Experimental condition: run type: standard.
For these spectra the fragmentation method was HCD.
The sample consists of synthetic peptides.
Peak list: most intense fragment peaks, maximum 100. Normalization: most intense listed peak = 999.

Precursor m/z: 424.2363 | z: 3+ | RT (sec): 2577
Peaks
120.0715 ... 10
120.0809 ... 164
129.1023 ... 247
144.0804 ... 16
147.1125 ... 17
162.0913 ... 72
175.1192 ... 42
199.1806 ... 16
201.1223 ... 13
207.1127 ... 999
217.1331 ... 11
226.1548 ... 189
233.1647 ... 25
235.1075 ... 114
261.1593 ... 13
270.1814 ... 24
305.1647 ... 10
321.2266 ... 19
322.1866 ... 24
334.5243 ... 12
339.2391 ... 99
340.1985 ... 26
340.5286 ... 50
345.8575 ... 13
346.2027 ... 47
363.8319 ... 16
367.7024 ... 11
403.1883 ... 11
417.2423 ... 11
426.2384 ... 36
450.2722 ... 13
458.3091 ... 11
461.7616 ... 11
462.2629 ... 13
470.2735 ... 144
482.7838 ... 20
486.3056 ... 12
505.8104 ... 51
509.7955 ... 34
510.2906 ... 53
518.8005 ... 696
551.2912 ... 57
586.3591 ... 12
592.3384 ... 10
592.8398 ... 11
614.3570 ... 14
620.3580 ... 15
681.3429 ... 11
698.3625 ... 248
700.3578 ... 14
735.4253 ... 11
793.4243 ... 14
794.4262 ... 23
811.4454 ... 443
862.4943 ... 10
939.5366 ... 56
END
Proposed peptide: SFPKIFQTFR (confidence 99%)
Modified residues: none
Calculated monoisotopic mass: 1269.6870 Da
Error: +0.1 ppm
Intensity explained: 81%
Bond coverage: 8 of 9
Measured neutral mass: 1269.687 Da
Stretches of unproven order: Q7-T8
Peak identities:
175.1192 y1
322.1866 y2
551.2912 y4
698.3625 y5
811.4454 y6
939.5366 y7
470.2735 y7²⁺
518.8005 y8²⁺
346.2027 y8³⁺
592.3384 y9²⁺
235.1075 b2
305.1647 y2-NH3
794.4262 y6-NH3
461.7616 y7-NH3²⁺
509.7955 y8-H2O²⁺
510.2906 y8-NH3²⁺
207.1127 a2
226.1548 PK internal
233.1647 IF-CO internal
261.1593 IF internal
339.2391 PKI internal
486.3056 FPKI internal
120.0809 immonium F
592.8398 y9²⁺ M+1